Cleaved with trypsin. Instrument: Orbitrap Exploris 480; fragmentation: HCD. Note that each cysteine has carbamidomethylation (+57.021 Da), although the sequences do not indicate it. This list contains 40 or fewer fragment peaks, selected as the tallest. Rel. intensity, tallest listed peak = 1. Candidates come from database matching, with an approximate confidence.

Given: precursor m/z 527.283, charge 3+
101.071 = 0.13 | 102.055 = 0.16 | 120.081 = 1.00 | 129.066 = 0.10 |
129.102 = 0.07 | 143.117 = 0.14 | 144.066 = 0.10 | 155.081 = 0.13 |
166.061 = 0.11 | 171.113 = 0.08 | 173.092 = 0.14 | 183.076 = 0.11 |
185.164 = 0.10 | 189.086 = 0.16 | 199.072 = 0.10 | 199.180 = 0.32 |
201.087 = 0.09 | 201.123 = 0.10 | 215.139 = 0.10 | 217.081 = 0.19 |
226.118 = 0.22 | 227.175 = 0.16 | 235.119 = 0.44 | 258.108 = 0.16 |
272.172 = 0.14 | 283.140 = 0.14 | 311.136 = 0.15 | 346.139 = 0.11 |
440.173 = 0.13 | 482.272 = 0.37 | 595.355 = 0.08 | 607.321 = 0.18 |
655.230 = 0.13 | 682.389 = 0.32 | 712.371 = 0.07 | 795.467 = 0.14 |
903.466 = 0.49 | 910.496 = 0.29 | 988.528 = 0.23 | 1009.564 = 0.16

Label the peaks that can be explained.
482.272 y4
682.389 y6
910.496 y8
1009.564 y9
258.108 b3
102.055 a1
311.136 b4-H2O
795.467 y7
173.092 a2
440.173 b5-H2O
183.076 b2-H2O
201.087 b2
595.355 y5
129.102 y1-H2O

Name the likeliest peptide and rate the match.
EAGAEIVDISLPHTK
Reliability: very high, 99%
Alternatives: none in contention

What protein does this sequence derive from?
Glutamyl-tRNA(Gln) amidotransferase subunit A (gatA, Q1MHJ5, Rhizobium johnstonii), residues 294 to 308 (shared; other genes: 1).

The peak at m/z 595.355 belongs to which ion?
That peak, m/z 595.355, is y5: the last 5 residues (LPHTK), charge 1+.

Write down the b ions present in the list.
b2 and b3.

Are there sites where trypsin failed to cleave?
The peptide contains none.